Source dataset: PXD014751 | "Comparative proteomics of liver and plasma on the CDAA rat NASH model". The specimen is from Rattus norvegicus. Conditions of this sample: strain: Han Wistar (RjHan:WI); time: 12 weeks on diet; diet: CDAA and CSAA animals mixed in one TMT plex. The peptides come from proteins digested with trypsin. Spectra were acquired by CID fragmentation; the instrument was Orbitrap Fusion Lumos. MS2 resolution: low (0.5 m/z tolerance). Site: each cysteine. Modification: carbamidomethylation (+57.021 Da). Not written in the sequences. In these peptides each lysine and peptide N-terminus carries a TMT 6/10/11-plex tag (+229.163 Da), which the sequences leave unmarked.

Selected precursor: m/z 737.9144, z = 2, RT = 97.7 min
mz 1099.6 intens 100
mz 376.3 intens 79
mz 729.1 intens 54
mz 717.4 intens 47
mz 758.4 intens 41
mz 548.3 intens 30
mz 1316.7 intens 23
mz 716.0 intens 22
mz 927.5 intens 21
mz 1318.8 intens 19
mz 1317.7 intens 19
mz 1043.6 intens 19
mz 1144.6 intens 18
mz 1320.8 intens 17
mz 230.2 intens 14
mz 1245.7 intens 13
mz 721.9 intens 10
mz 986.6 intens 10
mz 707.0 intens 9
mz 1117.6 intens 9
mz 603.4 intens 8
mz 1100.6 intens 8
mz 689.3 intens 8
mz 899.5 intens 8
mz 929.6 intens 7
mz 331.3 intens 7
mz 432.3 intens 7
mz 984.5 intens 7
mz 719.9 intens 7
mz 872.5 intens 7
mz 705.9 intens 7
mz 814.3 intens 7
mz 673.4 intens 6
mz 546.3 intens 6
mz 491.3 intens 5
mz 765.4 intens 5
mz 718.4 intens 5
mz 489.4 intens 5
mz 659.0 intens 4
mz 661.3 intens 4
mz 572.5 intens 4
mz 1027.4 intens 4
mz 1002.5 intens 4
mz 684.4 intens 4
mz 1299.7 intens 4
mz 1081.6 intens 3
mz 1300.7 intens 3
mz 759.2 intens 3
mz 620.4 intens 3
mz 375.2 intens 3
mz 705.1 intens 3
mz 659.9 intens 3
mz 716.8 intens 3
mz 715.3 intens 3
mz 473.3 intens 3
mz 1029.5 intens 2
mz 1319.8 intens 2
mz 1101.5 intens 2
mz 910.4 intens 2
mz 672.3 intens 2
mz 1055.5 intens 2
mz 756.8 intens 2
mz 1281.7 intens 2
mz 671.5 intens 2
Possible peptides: {"TTGGGNPIGDK": 0.99}
Modified residues: only the fixed ones
Monoisotopic mass: 1473.8193 Da
Precursor error: -3.4 ppm
Backbone bonds with an ion: 10 of 10
Protein: Catalase (Cat, P04762)
Organism: Rattus norvegicus
Order not fixed by the main ion series: none
What each peak is:
ion	m/z
b1	331.3
y1	376.3
b2	432.3
y2-H2O	473.3
b3	489.4
y2	491.3
b4	546.3
y3	548.3
b5	603.4
y4	661.3
b6	717.4
b6 M+1	718.4
prec-H2O 2+	729.1
y5	758.4
y5 M+1	759.2
b7	814.3
y6	872.5
a8	899.5
b8-NH3	910.4
b8	927.5
y7	929.6
b9	984.5
y8	986.6
y9	1043.6
b10-H2O	1081.6
b10	1099.6
b10 M+1	1100.6
y10	1144.6